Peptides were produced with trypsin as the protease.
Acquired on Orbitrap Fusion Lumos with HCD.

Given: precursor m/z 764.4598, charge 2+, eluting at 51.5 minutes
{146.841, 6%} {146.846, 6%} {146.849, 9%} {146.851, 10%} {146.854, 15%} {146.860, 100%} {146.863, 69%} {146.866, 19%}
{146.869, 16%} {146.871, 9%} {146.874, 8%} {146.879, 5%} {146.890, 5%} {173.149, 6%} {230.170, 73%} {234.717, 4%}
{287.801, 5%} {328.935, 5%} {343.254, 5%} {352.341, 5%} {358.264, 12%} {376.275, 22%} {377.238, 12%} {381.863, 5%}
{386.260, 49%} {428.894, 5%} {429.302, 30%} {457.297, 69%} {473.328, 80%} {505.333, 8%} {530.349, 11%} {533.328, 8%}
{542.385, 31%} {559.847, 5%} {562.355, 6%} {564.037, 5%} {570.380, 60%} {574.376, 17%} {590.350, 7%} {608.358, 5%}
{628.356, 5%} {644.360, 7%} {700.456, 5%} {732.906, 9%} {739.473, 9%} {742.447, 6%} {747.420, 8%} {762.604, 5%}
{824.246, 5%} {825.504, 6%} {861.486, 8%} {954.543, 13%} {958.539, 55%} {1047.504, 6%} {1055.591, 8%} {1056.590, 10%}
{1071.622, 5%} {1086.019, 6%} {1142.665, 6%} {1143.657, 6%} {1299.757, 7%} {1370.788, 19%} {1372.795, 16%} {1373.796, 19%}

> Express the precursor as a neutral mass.
By the relation M = (m/z − 1.00728) × 2, M is 1526.905 Da.

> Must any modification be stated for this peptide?
Modified: yes (a TMT 6/10/11-plex tag on the N-terminus and a TMT 6/10/11-plex tag on K10).

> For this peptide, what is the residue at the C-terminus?
That is lysine (K).

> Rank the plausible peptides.
#1 (+229.16)-RSPPPPPGHK(+229.16)	99%

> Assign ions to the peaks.
a1: 358.264
b1: 386.260
b5-NH3: 747.420
b6: 861.486
b7: 958.539
y8: 1055.591
y8 M+1: 1056.590

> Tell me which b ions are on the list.
b1, b6 and b7.

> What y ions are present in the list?
y8.